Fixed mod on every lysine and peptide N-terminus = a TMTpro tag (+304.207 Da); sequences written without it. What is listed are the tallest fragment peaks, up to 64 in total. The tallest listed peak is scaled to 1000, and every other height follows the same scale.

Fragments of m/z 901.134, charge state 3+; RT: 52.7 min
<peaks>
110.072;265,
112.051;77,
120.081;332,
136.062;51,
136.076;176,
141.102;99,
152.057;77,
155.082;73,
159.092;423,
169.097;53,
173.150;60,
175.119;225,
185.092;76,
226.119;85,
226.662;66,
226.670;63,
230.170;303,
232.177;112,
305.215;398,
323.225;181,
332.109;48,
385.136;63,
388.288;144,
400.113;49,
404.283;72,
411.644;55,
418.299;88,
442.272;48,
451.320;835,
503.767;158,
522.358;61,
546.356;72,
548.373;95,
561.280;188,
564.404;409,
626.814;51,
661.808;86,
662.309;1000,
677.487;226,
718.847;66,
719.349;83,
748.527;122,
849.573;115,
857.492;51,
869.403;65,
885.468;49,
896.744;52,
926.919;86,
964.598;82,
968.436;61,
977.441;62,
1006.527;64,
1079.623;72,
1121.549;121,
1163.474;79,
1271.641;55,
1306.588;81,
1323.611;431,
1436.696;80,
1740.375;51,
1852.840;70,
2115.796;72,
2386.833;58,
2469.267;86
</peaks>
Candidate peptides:
1. RGTGQSDDSDIWDDTALIK	99%
Modified residues: only the fixed ones | Formula: C103[13C]14H187N27[15N]4O41 | Source protein: Survival motor neuron protein (SMN1, Q16637) | Organism: Homo sapiens | Precursor neutral mass: 2700.380 Da
Assignments:
ion	m/z
imm. W	159.092
tag ion	305.215
int. DDT	332.109
y1	451.320
b7 2+	503.767
b8 2+	561.280
y2	564.404
b10 2+	662.309
y3	677.487
b11 2+	718.847
b11 2+ M+1	719.349
y4	748.527
y5	849.573
b13 2+	869.403
b14 2+	926.919
y6	964.598
b15-H2O 2+	968.436
b15 2+	977.441
b7	1006.527
y7	1079.623
b8	1121.549
b10-NH3	1306.588
b10	1323.611
b11	1436.696
b14	1852.840

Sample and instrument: The origin of the sample is Homo sapiens. Proteins were subjected to digestion with trypsin. The instrument was Orbitrap Exploris 480, and the fragmentation method was HCD.